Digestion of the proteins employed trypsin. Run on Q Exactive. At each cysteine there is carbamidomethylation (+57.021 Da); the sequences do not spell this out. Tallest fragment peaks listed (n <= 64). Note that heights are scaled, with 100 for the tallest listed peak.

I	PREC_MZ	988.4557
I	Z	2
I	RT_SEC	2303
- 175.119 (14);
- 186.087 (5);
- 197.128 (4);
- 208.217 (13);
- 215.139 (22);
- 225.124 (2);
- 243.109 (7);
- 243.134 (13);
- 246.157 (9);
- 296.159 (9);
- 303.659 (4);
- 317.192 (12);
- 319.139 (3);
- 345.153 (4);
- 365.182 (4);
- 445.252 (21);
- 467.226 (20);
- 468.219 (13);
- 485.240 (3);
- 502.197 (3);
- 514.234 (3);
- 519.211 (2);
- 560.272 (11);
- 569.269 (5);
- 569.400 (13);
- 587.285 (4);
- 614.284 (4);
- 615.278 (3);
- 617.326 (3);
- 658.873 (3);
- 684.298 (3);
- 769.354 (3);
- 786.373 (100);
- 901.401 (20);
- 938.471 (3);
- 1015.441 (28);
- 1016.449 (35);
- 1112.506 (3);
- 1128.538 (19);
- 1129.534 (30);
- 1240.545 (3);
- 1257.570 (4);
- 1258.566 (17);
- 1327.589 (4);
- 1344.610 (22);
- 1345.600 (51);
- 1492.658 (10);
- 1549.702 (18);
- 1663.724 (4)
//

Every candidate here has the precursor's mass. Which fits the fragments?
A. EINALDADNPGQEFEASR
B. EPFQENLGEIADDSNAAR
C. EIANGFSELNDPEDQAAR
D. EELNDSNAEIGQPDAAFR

C - EIANGFSELNDPEDQAAR.

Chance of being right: 99%
Identified fragments: 175.119 y1 | 186.087 internal-AN | 215.139 a2 | 225.124 b2-H2O | 243.109 internal-ANG | 243.134 b2 | 246.157 y2 | 296.159 b3-H2O | 317.192 y3 | 319.139 internal-NGF | 445.252 y4 | 467.226 b5-H2O | 485.240 b5 | 560.272 y5 | 615.278 b6-NH3 | 769.354 y7-NH3 | 786.373 y7 | 901.401 y8 | 1015.441 y9 | 1016.449 y9 iso1 | 1128.538 y10 | 1240.545 y11-NH3 | 1257.570 y11 | 1327.589 y12-NH3 | 1344.610 y12